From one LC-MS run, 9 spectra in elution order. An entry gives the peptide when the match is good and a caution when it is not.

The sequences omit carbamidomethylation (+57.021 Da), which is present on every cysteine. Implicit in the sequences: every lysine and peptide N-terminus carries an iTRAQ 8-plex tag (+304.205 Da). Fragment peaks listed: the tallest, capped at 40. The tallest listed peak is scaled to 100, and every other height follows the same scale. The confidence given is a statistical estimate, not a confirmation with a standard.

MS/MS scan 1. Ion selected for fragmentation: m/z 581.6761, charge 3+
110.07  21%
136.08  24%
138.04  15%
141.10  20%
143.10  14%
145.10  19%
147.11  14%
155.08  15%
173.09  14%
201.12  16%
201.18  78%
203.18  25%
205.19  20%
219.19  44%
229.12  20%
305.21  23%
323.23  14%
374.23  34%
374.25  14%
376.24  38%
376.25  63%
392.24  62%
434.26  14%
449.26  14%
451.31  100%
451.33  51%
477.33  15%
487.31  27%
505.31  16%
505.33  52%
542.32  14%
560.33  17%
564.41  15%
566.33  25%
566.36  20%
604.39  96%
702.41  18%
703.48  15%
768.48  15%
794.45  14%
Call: APSAATATGFLK - probable
Mass error: -7.1 ppm
From protein: 2-oxoglutarate dehydrogenase, mitochondrial (Ahy_A04g017206, A0A445DAD3)
Organism: Arachis hypogaea
Peak identities:
110.07  21% (unknown)
136.08  24% (unknown)
138.04  15% (unknown)
141.10  20% (unknown)
143.10  14% (unknown)
145.10  19% (unknown)
147.11  14% (unknown)
155.08  15% (unknown)
173.09  14% (unknown)
201.12  16% (unknown)
201.18  78% (unknown)
203.18  25% (unknown)
205.19  20% (unknown)
219.19  44% (unknown)
229.12  20% (unknown)
305.21  23% (unknown)
323.23  14% (unknown)
374.23  34% (unknown)
374.25  14% (unknown)
376.24  38% (y(4)-NH3++)
376.25  63% (b(1))
392.24  62% (unknown)
434.26  14% (unknown)
449.26  14% (unknown)
451.31  100% (unknown)
451.33  51% (y(1))
477.33  15% (unknown)
487.31  27% (unknown)
505.31  16% (unknown)
505.33  52% (unknown)
542.32  14% (b(3)-H2O)
560.33  17% (b(3))
564.41  15% (y(2))
566.33  25% (unknown)
566.36  20% (unknown)
604.39  96% (unknown)
702.41  18% (b(5))
703.48  15% (unknown)
768.48  15% (unknown)
794.45  14% (unknown)

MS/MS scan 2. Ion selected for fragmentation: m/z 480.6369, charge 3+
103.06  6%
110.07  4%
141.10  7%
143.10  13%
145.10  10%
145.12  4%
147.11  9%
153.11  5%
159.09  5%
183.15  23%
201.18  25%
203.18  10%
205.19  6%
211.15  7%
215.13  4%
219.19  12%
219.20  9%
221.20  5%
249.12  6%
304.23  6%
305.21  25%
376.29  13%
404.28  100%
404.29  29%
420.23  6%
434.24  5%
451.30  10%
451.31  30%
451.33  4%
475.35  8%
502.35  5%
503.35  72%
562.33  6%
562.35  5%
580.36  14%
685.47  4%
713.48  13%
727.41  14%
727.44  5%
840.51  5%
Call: VVPLFEK - secure
Mass error: -8.3 ppm
Peak identities:
103.06  6% (unknown)
110.07  4% (unknown)
141.10  7% (unknown)
143.10  13% (unknown)
145.10  10% (unknown)
145.12  4% (unknown)
147.11  9% (unknown)
153.11  5% (unknown)
159.09  5% (unknown)
183.15  23% (unknown)
201.18  25% (unknown)
203.18  10% (unknown)
205.19  6% (unknown)
211.15  7% (unknown)
215.13  4% (unknown)
219.19  12% (unknown)
219.20  9% (unknown)
221.20  5% (unknown)
249.12  6% (unknown)
304.23  6% (unknown)
305.21  25% (intact tag)
376.29  13% (a(1))
404.28  100% (b(1))
404.29  29% (unknown)
420.23  6% (unknown)
434.24  5% (unknown)
451.30  10% (unknown)
451.31  30% (y(1))
451.33  4% (unknown)
475.35  8% (a(2))
502.35  5% (unknown)
503.35  72% (b(2))
562.33  6% (unknown)
562.35  5% (y(2)-H2O)
580.36  14% (y(2))
685.47  4% (unknown)
713.48  13% (b(4))
727.41  14% (unknown)
727.44  5% (unknown)
840.51  5% (y(4))

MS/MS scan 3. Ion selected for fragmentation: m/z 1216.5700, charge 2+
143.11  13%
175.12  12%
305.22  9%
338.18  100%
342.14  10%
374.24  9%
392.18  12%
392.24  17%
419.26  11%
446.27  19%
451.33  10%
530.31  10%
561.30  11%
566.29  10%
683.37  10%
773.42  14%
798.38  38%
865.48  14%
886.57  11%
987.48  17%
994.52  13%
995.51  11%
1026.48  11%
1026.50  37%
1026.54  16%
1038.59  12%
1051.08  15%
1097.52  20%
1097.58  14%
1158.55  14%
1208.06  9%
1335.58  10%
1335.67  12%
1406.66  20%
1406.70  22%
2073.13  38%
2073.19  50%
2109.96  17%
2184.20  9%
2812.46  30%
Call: SYQDLDAPEDEVTVIDYR - secure
Mass error: -18.2 ppm
Peak identities:
143.11  13% (unknown)
175.12  12% (y(1))
305.22  9% (unknown)
338.18  100% (y(2))
342.14  10% (unknown)
374.24  9% (unknown)
392.18  12% (unknown)
392.24  17% (b(1))
419.26  11% (unknown)
446.27  19% (unknown)
451.33  10% (unknown)
530.31  10% (unknown)
561.30  11% (unknown)
566.29  10% (y(4))
683.37  10% (b(3))
773.42  14% (unknown)
798.38  38% (b(4))
865.48  14% (y(7))
886.57  11% (unknown)
987.48  17% (unknown)
994.52  13% (y(8))
995.51  11% (unknown)
1026.48  11% (unknown)
1026.50  37% (b(6))
1026.54  16% (unknown)
1038.59  12% (unknown)
1051.08  15% (unknown)
1097.52  20% (b(7))
1097.58  14% (unknown)
1158.55  14% (unknown)
1208.06  9% (p-NH3++)
1335.58  10% (unknown)
1335.67  12% (unknown)
1406.66  20% (unknown)
1406.70  22% (y(12))
2073.13  38% (unknown)
2073.19  50% (unknown)
2109.96  17% (unknown)
2184.20  9% (unknown)
2812.46  30% (unknown)

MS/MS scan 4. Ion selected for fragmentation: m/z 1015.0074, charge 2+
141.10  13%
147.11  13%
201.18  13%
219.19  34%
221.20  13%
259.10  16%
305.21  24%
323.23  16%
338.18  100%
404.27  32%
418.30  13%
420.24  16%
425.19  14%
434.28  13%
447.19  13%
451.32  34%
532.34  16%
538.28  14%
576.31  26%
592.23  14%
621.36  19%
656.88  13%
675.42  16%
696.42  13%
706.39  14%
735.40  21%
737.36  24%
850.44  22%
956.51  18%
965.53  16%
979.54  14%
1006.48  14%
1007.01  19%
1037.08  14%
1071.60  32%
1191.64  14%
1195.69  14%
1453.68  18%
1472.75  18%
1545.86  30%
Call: VGDSAGWTTLGNIDYR - probable
Mass error: -10.7 ppm
Peak identities:
141.10  13% (unknown)
147.11  13% (unknown)
201.18  13% (unknown)
219.19  34% (unknown)
221.20  13% (unknown)
259.10  16% (unknown)
305.21  24% (intact tag)
323.23  16% (unknown)
338.18  100% (y(2))
404.27  32% (b(1))
418.30  13% (unknown)
420.24  16% (unknown)
425.19  14% (unknown)
434.28  13% (unknown)
447.19  13% (unknown)
451.32  34% (unknown)
532.34  16% (unknown)
538.28  14% (unknown)
576.31  26% (unknown)
592.23  14% (unknown)
621.36  19% (unknown)
656.88  13% (unknown)
675.42  16% (unknown)
696.42  13% (unknown)
706.39  14% (unknown)
735.40  21% (unknown)
737.36  24% (y(6))
850.44  22% (y(7))
956.51  18% (unknown)
965.53  16% (unknown)
979.54  14% (unknown)
1006.48  14% (unknown)
1007.01  19% (unknown)
1037.08  14% (unknown)
1071.60  32% (unknown)
1191.64  14% (unknown)
1195.69  14% (unknown)
1453.68  18% (y(13))
1472.75  18% (unknown)
1545.86  30% (unknown)

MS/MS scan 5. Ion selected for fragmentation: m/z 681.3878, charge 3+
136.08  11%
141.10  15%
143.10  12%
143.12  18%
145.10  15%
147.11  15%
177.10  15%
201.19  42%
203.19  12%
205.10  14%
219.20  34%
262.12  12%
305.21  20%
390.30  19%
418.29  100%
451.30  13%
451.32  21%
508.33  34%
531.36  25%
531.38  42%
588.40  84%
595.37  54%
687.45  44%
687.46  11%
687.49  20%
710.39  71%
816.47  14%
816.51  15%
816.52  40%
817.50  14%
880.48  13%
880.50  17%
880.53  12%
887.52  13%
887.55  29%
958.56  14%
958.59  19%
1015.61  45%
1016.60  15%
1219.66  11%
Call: LIGVEAAGFGLDSGK - secure
Mass error: -12.4 ppm
Peak identities:
136.08  11% (unknown)
141.10  15% (unknown)
143.10  12% (unknown)
143.12  18% (unknown)
145.10  15% (unknown)
147.11  15% (unknown)
177.10  15% (unknown)
201.19  42% (unknown)
203.19  12% (unknown)
205.10  14% (unknown)
219.20  34% (unknown)
262.12  12% (unknown)
305.21  20% (unknown)
390.30  19% (a(1))
418.29  100% (b(1))
451.30  13% (unknown)
451.32  21% (y(1))
508.33  34% (unknown)
531.36  25% (unknown)
531.38  42% (b(2))
588.40  84% (b(3))
595.37  54% (y(3))
687.45  44% (unknown)
687.46  11% (b(4))
687.49  20% (unknown)
710.39  71% (y(4))
816.47  14% (unknown)
816.51  15% (b(5))
816.52  40% (unknown)
817.50  14% (unknown)
880.48  13% (unknown)
880.50  17% (y(6))
880.53  12% (unknown)
887.52  13% (unknown)
887.55  29% (b(6))
958.56  14% (unknown)
958.59  19% (b(7))
1015.61  45% (b(8))
1016.60  15% (unknown)
1219.66  11% (unknown)

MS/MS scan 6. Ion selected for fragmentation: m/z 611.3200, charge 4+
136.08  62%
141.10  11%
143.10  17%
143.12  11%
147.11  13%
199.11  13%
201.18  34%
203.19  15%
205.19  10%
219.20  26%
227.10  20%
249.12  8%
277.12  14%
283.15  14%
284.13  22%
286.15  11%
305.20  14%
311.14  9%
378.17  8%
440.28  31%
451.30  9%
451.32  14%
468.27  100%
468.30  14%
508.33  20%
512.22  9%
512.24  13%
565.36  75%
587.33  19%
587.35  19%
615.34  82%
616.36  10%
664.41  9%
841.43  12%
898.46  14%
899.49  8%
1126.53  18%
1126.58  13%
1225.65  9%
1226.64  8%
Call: YFPEGIDVYFENVGGK - probable
Mass error: -9.0 ppm
Peak identities:
136.08  62% (imm Y)
141.10  11% (unknown)
143.10  17% (unknown)
143.12  11% (unknown)
147.11  13% (unknown)
199.11  13% (unknown)
201.18  34% (unknown)
203.19  15% (unknown)
205.19  10% (unknown)
219.20  26% (unknown)
227.10  20% (unknown)
249.12  8% (internal FE-CO)
277.12  14% (internal FE)
283.15  14% (unknown)
284.13  22% (unknown)
286.15  11% (unknown)
305.20  14% (unknown)
311.14  9% (internal YF)
378.17  8% (unknown)
440.28  31% (a(1))
451.30  9% (unknown)
451.32  14% (y(1))
468.27  100% (b(1))
468.30  14% (unknown)
508.33  20% (y(2))
512.22  9% (unknown)
512.24  13% (unknown)
565.36  75% (y(3))
587.33  19% (unknown)
587.35  19% (a(2))
615.34  82% (b(2))
616.36  10% (unknown)
664.41  9% (y(4))
841.43  12% (b(4))
898.46  14% (b(5))
899.49  8% (unknown)
1126.53  18% (unknown)
1126.58  13% (b(7))
1225.65  9% (b(8))
1226.64  8% (unknown)

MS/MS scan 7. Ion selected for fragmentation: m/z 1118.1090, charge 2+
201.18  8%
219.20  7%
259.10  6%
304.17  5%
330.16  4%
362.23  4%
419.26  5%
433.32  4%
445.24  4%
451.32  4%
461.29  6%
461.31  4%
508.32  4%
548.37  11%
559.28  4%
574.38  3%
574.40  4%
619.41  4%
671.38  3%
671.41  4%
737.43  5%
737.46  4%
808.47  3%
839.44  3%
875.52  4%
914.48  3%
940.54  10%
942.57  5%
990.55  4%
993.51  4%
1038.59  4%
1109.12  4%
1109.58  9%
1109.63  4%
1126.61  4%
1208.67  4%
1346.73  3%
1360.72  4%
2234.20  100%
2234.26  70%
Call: GVLYATEAVLNEYGK - probable
Mass error: -16.7 ppm
Peak identities:
201.18  8% (unknown)
219.20  7% (unknown)
259.10  6% (unknown)
304.17  5% (unknown)
330.16  4% (unknown)
362.23  4% (b(1))
419.26  5% (unknown)
433.32  4% (a(2))
445.24  4% (unknown)
451.32  4% (y(1))
461.29  6% (unknown)
461.31  4% (unknown)
508.32  4% (unknown)
548.37  11% (unknown)
559.28  4% (unknown)
574.38  3% (b(3))
574.40  4% (unknown)
619.41  4% (unknown)
671.38  3% (unknown)
671.41  4% (y(3))
737.43  5% (unknown)
737.46  4% (b(4))
808.47  3% (b(5))
839.44  3% (unknown)
875.52  4% (unknown)
914.48  3% (y(5))
940.54  10% (unknown)
942.57  5% (unknown)
990.55  4% (unknown)
993.51  4% (unknown)
1038.59  4% (b(7))
1109.12  4% (p-H2O++)
1109.58  9% (unknown)
1109.63  4% (b(8))
1126.61  4% (unknown)
1208.67  4% (b(9))
1346.73  3% (unknown)
1360.72  4% (unknown)
2234.20  100% (unknown)
2234.26  70% (unknown)

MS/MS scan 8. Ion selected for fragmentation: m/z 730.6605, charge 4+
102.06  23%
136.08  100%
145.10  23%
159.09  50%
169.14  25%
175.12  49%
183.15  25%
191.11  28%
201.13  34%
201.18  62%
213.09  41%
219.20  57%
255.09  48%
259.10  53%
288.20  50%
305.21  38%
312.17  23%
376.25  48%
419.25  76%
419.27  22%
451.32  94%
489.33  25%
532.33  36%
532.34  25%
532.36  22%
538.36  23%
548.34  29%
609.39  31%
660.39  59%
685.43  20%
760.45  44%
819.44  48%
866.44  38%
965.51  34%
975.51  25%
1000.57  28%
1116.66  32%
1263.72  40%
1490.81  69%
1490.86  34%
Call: AIGVDLLNNPDLVATDPVISFK - uncertain
Peak identities:
102.06  23% (unknown)
136.08  100% (unknown)
145.10  23% (unknown)
159.09  50% (unknown)
169.14  25% (unknown)
175.12  49% (unknown)
183.15  25% (unknown)
191.11  28% (unknown)
201.13  34% (unknown)
201.18  62% (unknown)
213.09  41% (unknown)
219.20  57% (unknown)
255.09  48% (unknown)
259.10  53% (unknown)
288.20  50% (unknown)
305.21  38% (intact tag)
312.17  23% (unknown)
376.25  48% (b(1))
419.25  76% (unknown)
419.27  22% (unknown)
451.32  94% (y(1))
489.33  25% (b(2))
532.33  36% (unknown)
532.34  25% (unknown)
532.36  22% (unknown)
538.36  23% (unknown)
548.34  29% (unknown)
609.39  31% (unknown)
660.39  59% (unknown)
685.43  20% (y(3))
760.45  44% (b(5))
819.44  48% (unknown)
866.44  38% (unknown)
965.51  34% (unknown)
975.51  25% (unknown)
1000.57  28% (unknown)
1116.66  32% (unknown)
1263.72  40% (y(9)-H2O)
1490.81  69% (unknown)
1490.86  34% (unknown)

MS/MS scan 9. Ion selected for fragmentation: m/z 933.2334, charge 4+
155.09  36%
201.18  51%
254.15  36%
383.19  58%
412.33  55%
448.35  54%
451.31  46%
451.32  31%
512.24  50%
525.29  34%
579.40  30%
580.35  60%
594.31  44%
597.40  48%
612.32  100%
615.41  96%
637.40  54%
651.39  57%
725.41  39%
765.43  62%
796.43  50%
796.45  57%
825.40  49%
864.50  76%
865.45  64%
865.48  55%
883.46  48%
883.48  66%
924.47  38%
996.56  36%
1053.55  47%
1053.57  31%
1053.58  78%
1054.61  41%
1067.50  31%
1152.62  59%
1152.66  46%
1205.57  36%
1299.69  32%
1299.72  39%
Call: GYSIASLGVFPGVEELEAVVSNEDVVNAEK - probable
Mass error: -15.1 ppm
Peak identities:
155.09  36% (unknown)
201.18  51% (unknown)
254.15  36% (internal PGV)
383.19  58% (unknown)
412.33  55% (unknown)
448.35  54% (unknown)
451.31  46% (unknown)
451.32  31% (y(1))
512.24  50% (unknown)
525.29  34% (b(2))
579.40  30% (unknown)
580.35  60% (y(2))
594.31  44% (b(3)-H2O)
597.40  48% (unknown)
612.32  100% (b(3))
615.41  96% (unknown)
637.40  54% (unknown)
651.39  57% (y(3))
725.41  39% (b(4))
765.43  62% (y(4))
796.43  50% (unknown)
796.45  57% (b(5))
825.40  49% (unknown)
864.50  76% (y(5))
865.45  64% (unknown)
865.48  55% (b(6)-H2O)
883.46  48% (unknown)
883.48  66% (b(6))
924.47  38% (unknown)
996.56  36% (b(7))
1053.55  47% (unknown)
1053.57  31% (unknown)
1053.58  78% (b(8))
1054.61  41% (unknown)
1067.50  31% (unknown)
1152.62  59% (unknown)
1152.66  46% (b(9))
1205.57  36% (unknown)
1299.69  32% (unknown)
1299.72  39% (b(10))

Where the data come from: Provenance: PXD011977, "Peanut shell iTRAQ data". The specimen is from Arachis hypogaea. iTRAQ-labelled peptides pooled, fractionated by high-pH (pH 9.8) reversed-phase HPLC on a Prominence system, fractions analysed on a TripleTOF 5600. Conditions of this sample: run type: fraction series; material: shell; extract: high-pH reversed-phase peptide fraction; itraq channels: mixed treatment conditions. Enzyme: trypsin. MS used: TripleTOF 5600.